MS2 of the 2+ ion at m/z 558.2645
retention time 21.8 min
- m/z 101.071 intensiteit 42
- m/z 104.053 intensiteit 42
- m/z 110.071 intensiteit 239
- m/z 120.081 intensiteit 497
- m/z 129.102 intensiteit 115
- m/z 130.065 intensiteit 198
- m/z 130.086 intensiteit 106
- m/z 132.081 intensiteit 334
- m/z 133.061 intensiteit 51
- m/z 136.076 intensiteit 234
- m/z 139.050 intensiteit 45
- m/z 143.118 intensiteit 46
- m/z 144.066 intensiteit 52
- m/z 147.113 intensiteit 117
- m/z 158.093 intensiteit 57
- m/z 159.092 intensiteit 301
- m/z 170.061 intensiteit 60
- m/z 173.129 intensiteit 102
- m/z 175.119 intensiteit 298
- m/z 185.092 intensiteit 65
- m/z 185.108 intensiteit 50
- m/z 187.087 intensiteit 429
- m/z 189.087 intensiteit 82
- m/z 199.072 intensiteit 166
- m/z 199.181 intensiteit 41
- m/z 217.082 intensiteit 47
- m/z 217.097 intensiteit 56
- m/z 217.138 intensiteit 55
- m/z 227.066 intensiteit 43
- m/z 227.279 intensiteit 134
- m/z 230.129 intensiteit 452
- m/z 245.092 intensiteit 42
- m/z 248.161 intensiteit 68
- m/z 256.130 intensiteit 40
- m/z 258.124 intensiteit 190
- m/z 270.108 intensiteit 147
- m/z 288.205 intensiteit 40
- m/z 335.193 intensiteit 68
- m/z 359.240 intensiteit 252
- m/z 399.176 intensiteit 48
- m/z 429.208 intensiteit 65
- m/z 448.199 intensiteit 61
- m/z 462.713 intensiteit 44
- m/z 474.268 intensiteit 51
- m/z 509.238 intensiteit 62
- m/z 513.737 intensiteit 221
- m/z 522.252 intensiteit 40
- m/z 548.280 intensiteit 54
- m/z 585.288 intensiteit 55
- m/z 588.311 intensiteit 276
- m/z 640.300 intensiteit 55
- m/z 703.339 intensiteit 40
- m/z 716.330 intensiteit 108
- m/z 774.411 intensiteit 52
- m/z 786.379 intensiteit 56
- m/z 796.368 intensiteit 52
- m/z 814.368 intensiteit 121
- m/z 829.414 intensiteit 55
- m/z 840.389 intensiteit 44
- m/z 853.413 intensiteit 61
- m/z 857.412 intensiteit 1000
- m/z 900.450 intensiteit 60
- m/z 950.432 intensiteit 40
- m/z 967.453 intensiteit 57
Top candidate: TTAFWSGM[Oxidation]AK
Probability: 0.50
Neutral mass: 1114.514 Da
Ions assigned:
| m/z | ion |
|---|---|
| 147.113 | y1+ |
| 509.238 | y5+ |
| 129.102 | y1-H2O+ |
| 130.086 | y1-NH3+ |
| 185.092 | b2-H2O+ |
| 256.130 | b3-H2O+ |
| 104.053 | Imm-M |
| 120.081 | Imm-F |
| 159.092 | Imm-W |

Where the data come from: Digestion: trypsin. MS2 fragmentation method: HCD.